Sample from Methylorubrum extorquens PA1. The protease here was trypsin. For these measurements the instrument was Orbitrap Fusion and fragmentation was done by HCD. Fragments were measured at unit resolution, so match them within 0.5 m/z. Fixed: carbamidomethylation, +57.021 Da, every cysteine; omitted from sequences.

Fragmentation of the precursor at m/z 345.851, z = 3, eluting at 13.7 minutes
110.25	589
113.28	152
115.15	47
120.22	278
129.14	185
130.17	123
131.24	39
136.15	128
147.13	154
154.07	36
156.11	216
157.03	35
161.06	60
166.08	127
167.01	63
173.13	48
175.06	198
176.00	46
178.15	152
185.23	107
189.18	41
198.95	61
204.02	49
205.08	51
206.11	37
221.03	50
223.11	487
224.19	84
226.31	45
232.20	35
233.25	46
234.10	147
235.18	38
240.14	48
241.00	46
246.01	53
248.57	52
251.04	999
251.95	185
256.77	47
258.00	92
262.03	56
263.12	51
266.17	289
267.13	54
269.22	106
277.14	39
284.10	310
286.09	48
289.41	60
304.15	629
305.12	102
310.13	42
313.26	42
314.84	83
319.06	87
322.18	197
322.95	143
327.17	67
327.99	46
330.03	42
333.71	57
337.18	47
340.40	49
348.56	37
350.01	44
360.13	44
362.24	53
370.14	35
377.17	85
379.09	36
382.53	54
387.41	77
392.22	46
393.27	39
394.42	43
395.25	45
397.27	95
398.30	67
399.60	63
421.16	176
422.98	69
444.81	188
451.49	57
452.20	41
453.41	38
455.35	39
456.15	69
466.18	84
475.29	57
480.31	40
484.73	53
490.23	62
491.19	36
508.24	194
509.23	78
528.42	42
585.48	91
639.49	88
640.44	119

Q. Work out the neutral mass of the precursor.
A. The value is 1034.531 Da, the product of (m/z − 1.00728) and 3.

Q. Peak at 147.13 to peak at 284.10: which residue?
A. For a gap of 136.97, the match is histidine (H), with residue mass 137.06.

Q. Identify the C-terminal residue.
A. Lysine, i.e. K.

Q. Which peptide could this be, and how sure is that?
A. HIAEGMLHK
Probability correct: 0.99

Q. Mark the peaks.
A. 110.25 is Imm-H; 147.13 is y_1; 223.11 is a_2; 251.04 is b_2; 266.17 is y_2-H2O; 284.10 is y_2; 304.15 is b_3-H2O; 322.18 is b_3; 377.17 is b_7++; 397.27 is y_3; 508.24 is b_5; 509.23 is b_5 M+1

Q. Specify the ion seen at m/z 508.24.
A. The peak at m/z 508.24 belongs to b_5, i.e. the first 5 residues (HIAEG), charge 1+.

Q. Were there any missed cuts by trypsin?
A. Missed cleavages: none.

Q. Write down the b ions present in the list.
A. b2, b3, b5 and b7.

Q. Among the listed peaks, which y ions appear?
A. y1, y2 and y3.